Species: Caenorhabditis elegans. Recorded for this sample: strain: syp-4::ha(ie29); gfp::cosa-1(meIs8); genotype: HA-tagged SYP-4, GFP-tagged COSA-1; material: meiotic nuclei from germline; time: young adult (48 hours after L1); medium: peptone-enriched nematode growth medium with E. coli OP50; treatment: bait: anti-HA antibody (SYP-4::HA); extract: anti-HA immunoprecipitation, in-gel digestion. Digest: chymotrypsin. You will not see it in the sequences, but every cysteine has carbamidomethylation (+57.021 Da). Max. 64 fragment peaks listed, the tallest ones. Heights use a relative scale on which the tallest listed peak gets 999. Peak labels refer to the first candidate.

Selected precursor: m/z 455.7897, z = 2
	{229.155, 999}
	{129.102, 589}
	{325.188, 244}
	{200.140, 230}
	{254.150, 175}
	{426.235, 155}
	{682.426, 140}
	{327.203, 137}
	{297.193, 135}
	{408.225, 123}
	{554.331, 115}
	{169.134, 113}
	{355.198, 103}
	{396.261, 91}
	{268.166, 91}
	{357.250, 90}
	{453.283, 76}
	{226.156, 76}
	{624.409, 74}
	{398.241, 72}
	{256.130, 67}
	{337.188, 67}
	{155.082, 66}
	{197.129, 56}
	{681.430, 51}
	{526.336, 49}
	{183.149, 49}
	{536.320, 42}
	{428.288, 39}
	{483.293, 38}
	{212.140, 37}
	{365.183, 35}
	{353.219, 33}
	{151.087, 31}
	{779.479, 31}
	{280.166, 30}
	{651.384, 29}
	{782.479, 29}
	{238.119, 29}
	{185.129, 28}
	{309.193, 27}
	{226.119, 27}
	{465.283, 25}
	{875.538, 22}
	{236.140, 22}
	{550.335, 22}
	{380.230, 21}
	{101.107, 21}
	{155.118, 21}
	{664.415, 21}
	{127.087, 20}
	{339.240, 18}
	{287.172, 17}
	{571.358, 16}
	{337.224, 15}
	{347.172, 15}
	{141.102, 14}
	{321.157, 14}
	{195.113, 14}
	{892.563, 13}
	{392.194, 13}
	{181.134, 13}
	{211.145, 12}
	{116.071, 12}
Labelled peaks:
mz,ion
229.155,y2 +PL
357.250,y3 +K
428.288,y4 +A
624.409,y6 +PV
681.430,y7 +G
782.479,y8 +T
287.172,b3 +KTG
483.293,b5 +PV
554.331,b6 +A
682.426,b7 +K
779.479,b8 +P
211.145,y2-H2O
339.240,y3-H2O
212.140,b2-H2O
465.283,b5-H2O
536.320,b6-H2O
664.415,b7-H2O
101.107,a1
526.336,a6
238.119,int(TGP-H2O)
254.150,int(GPV)
256.130,int(TGP)
268.166,int(PVA)
297.193,int(AKP)
325.188,int(GPVA)
355.198,int(TGPV)
396.261,int(PVAK)
Peptide: KTGPVAKPL
How sure: firm
PTMs: none | Elemental formula: C42H75N11O11 | Monoisotopic mass: 909.5648 Da | Share of listed intensity explained: 55% | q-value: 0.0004 | Precursor neutral mass: 909.565 Da | Termini: one end was not made by the enzyme